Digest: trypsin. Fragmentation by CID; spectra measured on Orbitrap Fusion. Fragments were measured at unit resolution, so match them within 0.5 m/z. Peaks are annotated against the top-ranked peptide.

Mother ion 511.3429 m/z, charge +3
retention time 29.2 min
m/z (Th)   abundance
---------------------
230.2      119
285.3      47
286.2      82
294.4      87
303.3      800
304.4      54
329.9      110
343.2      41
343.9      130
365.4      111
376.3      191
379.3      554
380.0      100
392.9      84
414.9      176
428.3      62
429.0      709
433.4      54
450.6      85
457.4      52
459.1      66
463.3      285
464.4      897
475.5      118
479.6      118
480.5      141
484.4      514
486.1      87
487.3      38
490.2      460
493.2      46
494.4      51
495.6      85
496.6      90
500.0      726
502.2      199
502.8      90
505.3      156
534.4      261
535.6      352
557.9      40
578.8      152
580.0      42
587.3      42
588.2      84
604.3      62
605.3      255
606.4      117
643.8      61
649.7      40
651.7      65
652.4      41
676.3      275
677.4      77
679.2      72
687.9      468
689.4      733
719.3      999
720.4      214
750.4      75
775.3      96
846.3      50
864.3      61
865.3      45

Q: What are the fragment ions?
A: 294.4 (b1++ or y4-H2O++), 303.3 (y4++), 329.9 (y5-H2O++), 343.9 (b2++), 376.3 (y1), 414.9 (y7-H2O++), 429.0 (b4++), 463.3 (y2), 464.4 (b5++), 500.0 (b6++), 505.3 (precursor-H2O+++), 534.4 (y3), 535.6 (b7++), 578.8 (b8++), 605.3 (y4), 606.4 (y4 M+1), 676.3 (y5), 677.4 (y5 M+1), 775.3 (y6)

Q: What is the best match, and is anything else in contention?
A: (tmt)-K(tmt)VAVAAASK(tmt) (prob. 99%)

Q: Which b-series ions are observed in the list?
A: b2, b4, b5, b6, b7 and b8.

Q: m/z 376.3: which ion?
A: That's y1 at m/z 376.3, in other words the last residue (K), charge 1+.